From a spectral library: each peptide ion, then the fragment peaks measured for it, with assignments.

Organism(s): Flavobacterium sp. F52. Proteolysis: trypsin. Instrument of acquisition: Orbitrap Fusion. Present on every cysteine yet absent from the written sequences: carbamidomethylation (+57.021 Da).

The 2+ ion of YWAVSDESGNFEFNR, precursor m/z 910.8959
258.124 : 7, 261.164 : 5, 300.114 : 4, 304.126 : 7, 317.117 : 4, 322.156 : 25 a2, 350.150 : 53 b2, 351.158 : 12, 379.161 : 4, 409.173 : 7
421.186 : 100 b3, 423.187 : 6, 436.229 : 5 y3, 437.243 : 7, 444.221 : 4 internal WAVS, 473.789 : 4, 479.191 : 5, 488.287 : 5, 491.222 : 4, 492.258 : 18 a4
502.201 : 4, 520.254 : 43 b4, 543.239 : 6, 562.266 : 5, 565.271 : 13 y4, 579.278 : 4, 590.803 : 5, 606.281 : 24, 606.314 : 9, 607.289 : 27 b5
612.257 : 6, 620.252 : 4, 630.274 : 9, 633.307 : 4, 637.267 : 4, 650.237 : 4, 651.269 : 7 y11(2+), 653.254 : 5, 664.850 : 4, 665.285 : 5
671.324 : 6, 680.320 : 5, 697.842 : 4, 701.305 : 8, 706.835 : 7, 707.345 : 6, 712.334 : 9 y5, 722.304 : 6 b6, 725.344 : 12, 726.311 : 10
726.334 : 8, 733.850 : 7, 736.821 : 11, 737.336 : 6, 742.358 : 5, 743.362 : 9, 744.291 : 4, 744.358 : 10, 771.841 : 5, 779.850 : 5
782.337 : 5, 793.416 : 4, 826.382 : 8 y6, 827.394 : 9, 828.881 : 10, 829.356 : 4 y14(2+), 829.867 : 8, 830.372 : 10, 851.351 : 9 b7, 852.368 : 9
858.448 : 6, 863.416 : 8, 879.381 : 6, 883.409 : 13 y7, 888.394 : 5, 889.432 : 7, 890.423 : 7, 895.375 : 4, 901.421 : 7, 901.886 : 12 precursor-18(2+)
901.952 : 8, 902.381 : 23 precursor-17(2+), 902.420 : 14, 902.903 : 28, 912.912 : 5, 912.983 : 8, 913.548 : 8, 945.504 : 5, 958.493 : 5, 964.470 : 12
965.467 : 12, 970.433 : 4 y8, 971.434 : 16, 980.499 : 5, 1037.492 : 4, 1094.559 : 5, 1301.546 : 14 y11, 1302.541 : 16 y11+i, 1302.548 : 17 y11+i, 1401.643 : 5
Chance of being right: 99%